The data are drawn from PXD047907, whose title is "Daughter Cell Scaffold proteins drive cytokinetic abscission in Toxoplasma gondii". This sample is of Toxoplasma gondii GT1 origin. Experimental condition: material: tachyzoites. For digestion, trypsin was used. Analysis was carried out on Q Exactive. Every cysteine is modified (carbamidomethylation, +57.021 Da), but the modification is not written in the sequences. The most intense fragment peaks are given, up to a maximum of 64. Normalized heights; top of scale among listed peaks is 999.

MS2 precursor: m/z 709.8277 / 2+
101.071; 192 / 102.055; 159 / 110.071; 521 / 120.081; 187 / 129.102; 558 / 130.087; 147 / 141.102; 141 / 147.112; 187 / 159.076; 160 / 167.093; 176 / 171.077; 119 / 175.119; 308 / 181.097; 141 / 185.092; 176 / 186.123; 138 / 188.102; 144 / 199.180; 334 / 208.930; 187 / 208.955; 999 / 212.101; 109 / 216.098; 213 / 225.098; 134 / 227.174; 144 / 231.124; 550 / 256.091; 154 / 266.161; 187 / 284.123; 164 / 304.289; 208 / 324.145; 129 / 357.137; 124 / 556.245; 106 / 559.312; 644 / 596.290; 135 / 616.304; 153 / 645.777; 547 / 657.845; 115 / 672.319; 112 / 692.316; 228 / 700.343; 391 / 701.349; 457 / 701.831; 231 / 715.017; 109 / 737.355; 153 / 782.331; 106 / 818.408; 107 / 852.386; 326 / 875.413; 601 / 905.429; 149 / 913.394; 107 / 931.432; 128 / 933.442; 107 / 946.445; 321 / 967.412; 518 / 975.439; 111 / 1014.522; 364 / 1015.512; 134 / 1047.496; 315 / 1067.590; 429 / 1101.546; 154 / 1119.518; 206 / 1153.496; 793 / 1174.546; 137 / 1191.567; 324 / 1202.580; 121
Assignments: y1 +R = 175.119, y6 = 737.355, y7 +D = 852.386, y8 +N(+0.98) = 967.412, y9 +W = 1153.496, y10 2+ +H = 645.777, b2 +KH = 266.161, immonium H = 110.071
Leading candidate: KHWN(+0.98)DTTSICR
Certainty: almost certain
Close rivals: none close
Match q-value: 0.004
Protein: Transmembrane protein (TGGT1_215980, A0A125YHJ3)
Precursor neutral mass: 1417.641 Da
Order taken from the database: T6-C10